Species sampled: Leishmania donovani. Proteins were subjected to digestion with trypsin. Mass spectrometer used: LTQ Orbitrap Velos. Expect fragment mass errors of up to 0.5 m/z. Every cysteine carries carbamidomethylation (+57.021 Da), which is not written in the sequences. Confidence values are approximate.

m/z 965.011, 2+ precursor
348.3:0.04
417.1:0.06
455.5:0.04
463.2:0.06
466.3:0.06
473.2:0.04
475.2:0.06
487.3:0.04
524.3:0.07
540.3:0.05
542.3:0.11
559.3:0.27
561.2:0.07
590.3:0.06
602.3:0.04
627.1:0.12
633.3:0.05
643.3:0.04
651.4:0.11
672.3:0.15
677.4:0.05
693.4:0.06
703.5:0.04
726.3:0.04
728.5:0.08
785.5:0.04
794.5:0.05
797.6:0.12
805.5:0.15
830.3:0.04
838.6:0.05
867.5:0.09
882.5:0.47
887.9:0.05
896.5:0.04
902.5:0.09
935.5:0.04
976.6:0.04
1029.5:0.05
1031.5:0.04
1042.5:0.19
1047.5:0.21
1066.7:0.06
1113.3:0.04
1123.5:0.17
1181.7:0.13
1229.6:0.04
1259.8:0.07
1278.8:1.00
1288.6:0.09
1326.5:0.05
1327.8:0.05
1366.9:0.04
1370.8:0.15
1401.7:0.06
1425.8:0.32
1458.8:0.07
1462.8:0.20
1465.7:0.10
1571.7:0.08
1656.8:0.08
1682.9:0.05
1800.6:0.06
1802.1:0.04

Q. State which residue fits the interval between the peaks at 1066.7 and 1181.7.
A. Taking the difference yields 115.0, in agreement with aspartate (D), residue mass 115.0.

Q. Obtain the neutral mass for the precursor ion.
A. Using (m/z − 1.00728) × 2, the mass is 1928.007 Da.

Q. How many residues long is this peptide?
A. 17 amino acid residues.

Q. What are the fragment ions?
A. 559.3 y5+, 672.3 y6+ +L, 785.5 y7+ +I, 882.5 y8+ +P, 1066.7 y10+ +IA, 1181.7 y11+ +D, 1278.8 y12+ +P, 1425.8 y13+ +F, 651.4 b5+, 976.6 b8+ +PDI, 1047.5 b9+ +A, 1370.8 b12+ +PIL, 542.3 y5-NH3+, 935.5 y9-H2O+, 633.3 b5-H2O+, 1029.5 b9-H2O+, 1229.6 a11+

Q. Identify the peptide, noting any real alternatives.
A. LCTEFPDIAPILPDSIK
ID confidence: 99%

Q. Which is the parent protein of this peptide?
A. Aspartate--ammonia ligase (CGC20_4930, A0A504XWI4), residues 153 to 169; it is shared, with other genes numbering 1.

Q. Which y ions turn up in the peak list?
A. y5, y6, y7, y8, y10, y11, y12 and y13.

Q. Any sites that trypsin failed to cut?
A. Zero.